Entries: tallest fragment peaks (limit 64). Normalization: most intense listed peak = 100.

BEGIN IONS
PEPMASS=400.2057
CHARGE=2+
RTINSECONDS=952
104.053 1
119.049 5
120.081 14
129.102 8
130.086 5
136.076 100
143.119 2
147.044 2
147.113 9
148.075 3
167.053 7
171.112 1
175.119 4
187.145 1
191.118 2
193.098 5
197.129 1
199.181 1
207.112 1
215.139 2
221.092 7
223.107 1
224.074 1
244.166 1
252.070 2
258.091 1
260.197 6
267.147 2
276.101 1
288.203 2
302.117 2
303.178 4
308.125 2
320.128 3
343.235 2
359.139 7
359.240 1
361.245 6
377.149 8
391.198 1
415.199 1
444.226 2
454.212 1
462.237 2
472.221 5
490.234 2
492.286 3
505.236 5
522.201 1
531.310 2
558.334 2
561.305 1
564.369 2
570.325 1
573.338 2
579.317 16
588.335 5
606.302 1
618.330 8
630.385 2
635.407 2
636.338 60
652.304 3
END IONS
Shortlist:
1. YGSMTIK, probability 99%
Mods: none | Formula: C35H58N8O11S | Precursor mass error: +2.8 ppm | Matched intensity: 71% | Backbone bonds with an ion: 6 of 6 | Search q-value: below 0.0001 | Protein: Ferrochelatase (hemH, F0R9N5) | Observed mass: 798.397 Da | Order taken from the database: none
Peak identities: immonium M at 104.053; y1-H2O at 129.102; y1-NH3 at 130.086; immonium Y at 136.076; y1 at 147.113; internal-TI-CO at 187.145; a2 at 193.098; internal-TI-H2O at 197.129; internal-TI at 215.139; b2 at 221.092; internal-GSM-H2O at 258.091; y2 at 260.197; internal-GSM at 276.101; internal-SMT-H2O at 302.117; b3 at 308.125; internal-SMT at 320.128; y3-H2O at 343.235; y3 at 361.245; internal-GSMT at 377.149; precursor-H2O++ at 391.198; y4 at 492.286; b5-H2O at 522.201; y5-H2O at 561.305; y5 at 579.317; y6-H2O at 618.330; y6 at 636.338

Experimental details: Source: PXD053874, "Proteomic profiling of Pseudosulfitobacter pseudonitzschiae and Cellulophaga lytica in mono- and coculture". Organisms in this study: Cellulophaga lytica and Pseudosulfitobacter pseudonitzschiae. Sample details: material: cells from agar colonies; medium: RMAR agar (1.2% agar). The protein sample was treated with trypsin for digestion. Fragmentation by HCD; spectra measured on Orbitrap Exploris 480.